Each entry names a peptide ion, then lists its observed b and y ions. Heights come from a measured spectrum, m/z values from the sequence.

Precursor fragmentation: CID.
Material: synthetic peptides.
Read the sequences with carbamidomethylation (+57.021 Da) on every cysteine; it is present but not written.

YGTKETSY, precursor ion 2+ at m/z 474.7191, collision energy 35
1) 182.081 [710] y1
2) 221.092 [210] b2
3) 269.113 [270] y2
4) 322.140 [90] b3
5) 364.677 [30] y6²⁺
6) 370.161 [70] y3
7) 384.182 [130] b7²⁺
8) 393.187 [30] y7²⁺
9) 450.235 [20] b4
10) 499.203 [30] y4
11) 579.277 [80] b5
12) 627.298 [140] y5
13) 680.325 [270] b6
14) 728.346 [370] y6
15) 767.357 [1000] b7
16) 785.368 [280] y7

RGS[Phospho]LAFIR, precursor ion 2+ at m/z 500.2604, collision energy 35
1) 175.119 [320] y1
2) 214.130 [270] b2
3) 253.658 [10] y4²⁺
4) 283.128 [800] b5²⁺
5) 288.203 [320] y2
6) 381.128 [60] b3
7) 422.210 [100] y7²⁺
8) 435.271 [460] y3
9) 506.309 [250] y4
10) 565.249 [330] b5
11) 619.393 [1000] y5
12) 712.318 [360] b6
13) 786.391 [230] y6
14) 825.402 [340] b7
15) 843.412 [90] y7

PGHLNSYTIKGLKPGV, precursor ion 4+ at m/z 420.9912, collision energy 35
1) 155.081 [30] b2
2) 203.116 [30] b4²⁺
3) 257.173 [10] y5²⁺
4) 260.137 [400] b5²⁺
5) 271.185 [20] y8³⁺
6) 272.160 [200] y3
7) 285.684 [80] y6²⁺
8) 292.140 [310] b3
9) 303.653 [60] b6²⁺
10) 304.867 [20] y9³⁺
11) 349.732 [420] y7²⁺
12) 359.222 [40] y10³⁺
13) 371.201 [250] b10³⁺
14) 385.185 [90] b7²⁺
15) 388.233 [80] y11³⁺
16) 390.208 [70] b11³⁺
17) 400.255 [210] y4
18) 405.224 [360] b4
19) 406.274 [310] y8²⁺
20) 427.903 [50] b12³⁺
21) 435.709 [150] b8²⁺
22) 456.797 [440] y9²⁺
23) 463.942 [140] y13³⁺
24) 470.602 [50] b13³⁺
25) 492.251 [70] b9²⁺
26) 502.952 [20] b14³⁺
27) 509.628 [50] y14³⁺
28) 513.340 [110] y5
29) 519.267 [80] b5
30) 528.635 [560] y15³⁺
31) 538.329 [230] y10²⁺
32) 556.298 [50] b10²⁺
33) 570.361 [1000] y6
34) 581.845 [700] y11²⁺
35) 606.299 [60] b6
36) 638.867 [260] y12²⁺
37) 641.351 [40] b12²⁺
38) 695.409 [60] y13²⁺
39) 698.456 [160] y7
40) 705.399 [20] b13²⁺
41) 769.363 [50] b7
42) 811.540 [20] y8
43) 870.410 [180] b8
44) 983.495 [30] b9

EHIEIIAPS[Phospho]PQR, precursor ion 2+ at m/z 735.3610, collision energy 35
1) 267.109 [100] b2
2) 303.178 [30] y2
3) 380.193 [180] b3
4) 400.230 [240] y3
5) 424.705 [10] y7²⁺
6) 452.250 [10] b8²⁺
7) 481.247 [30] y8²⁺
8) 509.235 [190] b4
9) 535.750 [10] b9²⁺
10) 545.768 [60] y9²⁺
11) 567.229 [270] y4
12) 584.276 [50] b10²⁺
13) 602.310 [90] y10²⁺
14) 622.320 [440] b5
15) 648.305 [90] b11²⁺
16) 664.281 [1000] y5
17) 735.319 [20] y6
18) 806.441 [580] b7
19) 848.403 [530] y7
20) 903.493 [20] b8
21) 961.487 [170] y8
22) 1070.492 [20] b9
23) 1090.529 [150] y9
24) 1203.613 [180] y10
25) 1295.603 [10] b11

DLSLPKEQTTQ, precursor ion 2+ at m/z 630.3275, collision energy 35
1) 229.118 [50] b2
2) 248.124 [40] y2
3) 316.150 [90] b3
4) 349.172 [20] y3
5) 416.214 [70] y7²⁺
6) 429.234 [80] b4
7) 472.756 [70] y8²⁺
8) 516.272 [120] y9²⁺
9) 557.293 [70] b10²⁺
10) 572.814 [20] y10²⁺
11) 606.273 [20] y5
12) 734.368 [20] y6
13) 783.425 [20] b7
14) 831.421 [1000] y7
15) 911.483 [60] b8
16) 944.505 [60] y8
17) 1012.531 [90] b9
18) 1031.537 [70] y9
19) 1113.579 [240] b10

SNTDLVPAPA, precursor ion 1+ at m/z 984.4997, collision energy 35
1) 355.198 [560] y4
2) 418.157 [30] b4
3) 454.266 [130] y5
4) 531.241 [30] b5
5) 567.350 [30] y6
6) 630.309 [1000] b6
7) 682.377 [20] y7
8) 727.362 [30] b7
9) 783.425 [40] y8
10) 798.399 [730] b8
11) 895.452 [40] b9
12) 897.468 [40] y9

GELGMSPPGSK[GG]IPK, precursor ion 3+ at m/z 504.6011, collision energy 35
1) 187.071 [150] b2
2) 244.166 [30] y2
3) 300.155 [90] b3
4) 357.177 [40] b4
5) 420.751 [30] y7²⁺
6) 469.277 [160] y8²⁺
7) 488.217 [50] b5
8) 512.793 [80] y9²⁺
9) 575.249 [20] b6
10) 578.313 [160] y10²⁺
11) 599.388 [10] y4
12) 606.824 [1000] y11²⁺
13) 634.819 [20] b12²⁺
14) 663.366 [790] y12²⁺
15) 743.441 [10] y6
16) 840.494 [20] y7

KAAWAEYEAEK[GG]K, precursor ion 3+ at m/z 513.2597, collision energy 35
1) 195.129 [40] y2²⁺
2) 200.139 [20] b2
3) 259.650 [10] y3²⁺
4) 264.650 [40] b5²⁺
5) 271.176 [30] b3
6) 295.169 [180] y4²⁺
7) 329.171 [80] b6²⁺
8) 359.690 [50] y5²⁺
9) 389.251 [270] y2
10) 410.703 [90] b7²⁺
11) 441.222 [610] y6²⁺
12) 457.256 [130] b4
13) 475.224 [810] b8²⁺
14) 505.743 [30] y7²⁺
15) 518.293 [60] y3
16) 528.293 [190] b5
17) 541.262 [40] y8²⁺
18) 575.264 [80] b10²⁺
19) 589.330 [1000] y4
20) 634.301 [60] y9²⁺
21) 657.336 [750] b6
22) 669.820 [40] y10²⁺
23) 696.333 [170] b11²⁺
24) 705.338 [210] y11²⁺
25) 718.373 [330] y5
26) 820.399 [290] b7
27) 881.436 [100] y6
28) 949.441 [110] b8
29) 1020.479 [30] b9
30) 1149.521 [30] b10

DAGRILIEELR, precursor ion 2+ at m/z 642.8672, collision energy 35
1) 288.203 [250] y2
2) 400.194 [30] b4
3) 417.246 [60] y3
4) 513.278 [10] b5
5) 546.288 [40] y4
6) 549.835 [30] y9²⁺
7) 585.354 [1000] y10²⁺
8) 626.362 [30] b6
9) 659.372 [50] y5
10) 739.446 [40] b7
11) 772.456 [80] y6
12) 868.489 [100] b8
13) 885.540 [90] y7
14) 997.531 [290] b9
15) 1110.615 [40] b10

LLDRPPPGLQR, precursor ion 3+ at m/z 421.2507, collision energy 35
1) 227.175 [100] b2
2) 298.182 [60] b5²⁺
3) 334.198 [30] y6²⁺
4) 346.708 [90] b6²⁺
5) 382.724 [60] y7²⁺
6) 395.235 [30] b7²⁺
7) 460.775 [70] y8²⁺
8) 473.283 [50] y4
9) 480.287 [10] b9²⁺
10) 498.303 [30] b4
11) 518.288 [1000] y9²⁺
12) 570.336 [90] y5
13) 574.830 [180] y10²⁺
14) 595.356 [20] b5

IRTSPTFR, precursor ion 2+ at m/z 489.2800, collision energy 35
1) 175.119 [535] y1
2) 229.640 [186] b4²⁺
3) 270.192 [116] b2
4) 304.164 [47] y5²⁺
5) 322.187 [70] y2
6) 328.690 [47] b6²⁺
7) 354.687 [47] y6²⁺
8) 371.240 [93] b3
9) 402.224 [70] b7²⁺
10) 423.235 [70] y3
11) 432.738 [186] y7²⁺
12) 458.272 [1000] b4
13) 520.288 [163] y4
14) 555.325 [47] b5
15) 607.320 [163] y5
16) 656.373 [256] b6
17) 708.367 [698] y6
18) 803.441 [326] b7

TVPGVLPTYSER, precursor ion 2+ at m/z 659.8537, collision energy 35
1) 559.796 [1000] y10²⁺
2) 567.350 [20] b6
3) 752.357 [30] y6
4) 865.441 [30] y7
5) 964.510 [50] y8
6) 1118.584 [20] y10

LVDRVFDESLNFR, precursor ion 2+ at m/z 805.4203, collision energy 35
1) 322.187 [20] y2
2) 436.230 [20] y3
3) 484.288 [50] b4
4) 549.314 [20] y4
5) 583.356 [20] b5
6) 636.346 [190] y5
7) 641.831 [480] y10²⁺
8) 699.344 [20] y11²⁺
9) 718.364 [10] b12²⁺
10) 730.425 [50] b6
11) 748.878 [70] y12²⁺
12) 765.389 [1000] y6
13) 845.452 [990] b7
14) 880.416 [80] y7
15) 974.494 [140] b8
16) 1027.484 [150] y8
17) 1061.526 [40] b9
18) 1126.553 [120] y9
19) 1174.610 [50] b10
20) 1288.653 [60] b11
21) 1435.722 [40] b12

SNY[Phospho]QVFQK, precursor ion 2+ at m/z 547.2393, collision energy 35
1) 202.082 [180] b2
2) 275.171 [180] y2
3) 422.240 [1000] y3
4) 445.112 [390] b3
5) 446.702 [40] y6²⁺
6) 503.723 [220] y7²⁺
7) 521.308 [430] y4
8) 573.170 [190] b4
9) 649.367 [480] y5
10) 672.239 [420] b5
11) 819.307 [170] b6
12) 892.396 [970] y6
13) 947.366 [290] b7